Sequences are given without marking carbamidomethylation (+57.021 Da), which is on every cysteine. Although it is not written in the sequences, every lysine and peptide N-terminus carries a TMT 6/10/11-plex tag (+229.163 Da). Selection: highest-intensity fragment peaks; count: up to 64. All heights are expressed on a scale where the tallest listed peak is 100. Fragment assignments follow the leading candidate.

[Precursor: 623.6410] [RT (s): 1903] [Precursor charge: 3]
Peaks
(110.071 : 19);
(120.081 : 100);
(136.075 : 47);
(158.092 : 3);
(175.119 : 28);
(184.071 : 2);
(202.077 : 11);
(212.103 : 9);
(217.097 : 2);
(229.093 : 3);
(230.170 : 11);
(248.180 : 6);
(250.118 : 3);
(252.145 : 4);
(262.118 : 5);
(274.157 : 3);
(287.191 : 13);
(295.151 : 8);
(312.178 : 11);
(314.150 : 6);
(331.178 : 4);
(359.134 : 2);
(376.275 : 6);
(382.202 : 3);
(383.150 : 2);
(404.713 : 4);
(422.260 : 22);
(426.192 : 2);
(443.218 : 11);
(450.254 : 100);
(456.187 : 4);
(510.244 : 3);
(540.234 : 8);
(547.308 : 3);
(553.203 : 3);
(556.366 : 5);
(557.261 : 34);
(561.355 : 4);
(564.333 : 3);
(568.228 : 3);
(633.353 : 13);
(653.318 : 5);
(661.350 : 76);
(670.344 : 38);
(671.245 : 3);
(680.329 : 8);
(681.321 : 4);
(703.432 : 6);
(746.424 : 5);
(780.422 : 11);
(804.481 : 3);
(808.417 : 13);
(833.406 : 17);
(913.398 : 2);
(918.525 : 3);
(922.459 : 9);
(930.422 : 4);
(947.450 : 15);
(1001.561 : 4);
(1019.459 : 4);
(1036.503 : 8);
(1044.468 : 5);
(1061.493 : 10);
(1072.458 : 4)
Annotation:
| m/z | ion |
|---|---|
| 175.119 | y1 +R |
| 312.178 | y2 +H |
| 443.218 | y3 +M |
| 557.261 | y4 +N |
| 670.344 | y5 +L |
| 833.406 | y6 +Y |
| 947.450 | y7 +N |
| 1061.493 | y8 +N |
| 287.191 | b1 +G |
| 450.254 | b2 +Y |
| 547.308 | b3 +P |
| 661.350 | b4 +N |
| 808.417 | b5 +F |
| 922.459 | b6 +N |
| 1036.503 | b7 +N |
| 158.092 | y1-NH3 |
| 295.151 | y2-NH3 |
| 426.192 | y3-NH3 |
| 540.234 | y4-NH3 |
| 653.318 | y5-NH3 |
| 930.422 | y7-NH3 |
| 1044.468 | y8-NH3 |
| 422.260 | a2 |
| 633.353 | a4 |
| 780.422 | a5 |
| 212.103 | internal PN |
| 229.093 | internal NN |
| 262.118 | internal NF |
| 383.150 | internal NMH |
| 110.071 | Imm-H |
| 120.081 | Imm-F |
| 136.075 | Imm-Y |
| 230.170 | intact tag |
Plausible peptides:
#1 GYPNFNNYLNMHR (confidence 99%)
Theoretical neutral mass: 1867.8991 Da; Explained intensity: 84%; Bond coverage: 12 of 12

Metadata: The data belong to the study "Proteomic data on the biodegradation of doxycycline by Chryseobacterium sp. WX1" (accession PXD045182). Organism: Chryseobacterium sp. P567. The enzyme used for digestion was trypsin. The measurements used Orbitrap Exploris 480 as the mass spectrometer and HCD for fragmentation.